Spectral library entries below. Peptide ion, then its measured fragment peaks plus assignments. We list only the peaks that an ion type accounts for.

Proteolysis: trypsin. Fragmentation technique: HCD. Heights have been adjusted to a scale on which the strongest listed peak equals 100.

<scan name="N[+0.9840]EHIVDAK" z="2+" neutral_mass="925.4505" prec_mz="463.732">
<moz>84.0798 86.0962 110.0700 129.1008 130.0846 147.1116 200.1383 201.1214 217.0811 218.1485 251.1519 267.1082 333.1772 341.6971 354.1346 382.1367 397.2174 432.2412 454.7225 467.2266 495.2237 545.3259 594.2857 682.3867 709.3154</moz>
<intensity>19.8 8.5 19.0 49.1 17.2 41.8 11.1 6.8 10.9 100.0 13.4 8.5 7.7 36.8 8.7 37.8 8.4 16.0 8.8 14.1 21.2 24.6 14.5 19.6 37.6</intensity>
<label>"Imm-K-NH3" "Imm-L/I" "Imm-H" "y(1)-H2O" "y(1)-NH3" "y(1)" "y(2)-H2O" "y(2)-NH3" "a(2)" "y(2)" "internal HI" "internal EH" "y(3)" "y(6)++" "a(3)" "b(3)" "y(7)-H2O++" "y(4)" "precursor-H2O++" "a(4)" "b(4)" "y(5)" "b(5)" "y(6)" "b(6)"</label>
</scan>
Estimated confidence: near certain, 98%

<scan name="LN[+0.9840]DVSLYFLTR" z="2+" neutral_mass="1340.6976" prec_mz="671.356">
<moz>120.0803 136.0750 175.1182 187.1434 201.1218 215.1387 229.1179 231.0611 276.1667 302.1335 330.1300 344.1449 415.2190 443.2138 512.2331 530.2438 536.3209 699.3825 812.4672 881.4847 899.4984 998.5693 1113.5939 1228.6198</moz>
<intensity>11.6 10.3 14.5 5.3 4.4 5.7 14.9 9.9 6.6 7.5 15.8 28.8 17.4 4.2 7.6 5.6 15.7 38.9 29.2 4.3 100.0 34.4 13.1 41.5</intensity>
<label>"Imm-F" "Imm-Y" "y(1)" "internal LT-CO" "a(2)" "internal LT" "b(2)" "internal N[+0.9840]D" "y(2)" "internal DVS" "internal N[+0.9840]DV" "b(3)" "a(4)" "b(4)" "b(5)-H2O" "b(5)" "y(4)" "y(5)" "y(6)" "y(7)-H2O" "y(7)" "y(8)" "y(9)" "y(10)"</label>
</scan>
Estimated confidence: near certain, 99%

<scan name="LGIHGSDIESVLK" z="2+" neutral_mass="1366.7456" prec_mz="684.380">
<moz>110.0698 129.1009 130.0849 147.1115 185.1645 213.1601 260.1956 359.2656 393.2609 421.2551 446.3020 478.2796 496.2429 505.2484 533.7830 542.7869 575.3336 599.3375 627.8342 628.3392 675.3713 680.3351 688.4205 793.4196 890.4692 922.4639 929.4948 947.5046 991.4857 1009.4987 1084.5526 1090.5438 1108.5725 1221.6605</moz>
<intensity>15.1 14.9 5.9 20.5 11.8 8.8 25.5 5.0 16.7 16.3 7.9 7.9 11.6 10.6 6.9 100.0 10.3 11.4 12.2 17.7 15.0 10.2 5.1 8.1 12.9 18.1 5.6 68.4 19.0 15.4 16.3 22.2 14.8 8.6</intensity>
<label>"Imm-H" "y(1)-H2O" "y(1)-NH3" "y(1)" "internal VL-CO" "internal VL" "y(2)" "y(3)" "a(4)" "b(4)" "y(4)" "b(5)" "b(10)-H2O++" "b(10)++" "y(10)-H2O++" "y(10)++" "y(5)" "y(11)++" "y(12)++" "y(12)++ isotope" "precursor-H2O++" "b(7)" "y(6)" "b(8)" "y(8)" "b(9)" "y(9)-H2O" "y(9)" "b(10)-H2O" "b(10)" "y(10)" "b(11)-H2O" "b(11)" "b(12)"</label>
</scan>
Estimated confidence: near certain, 99%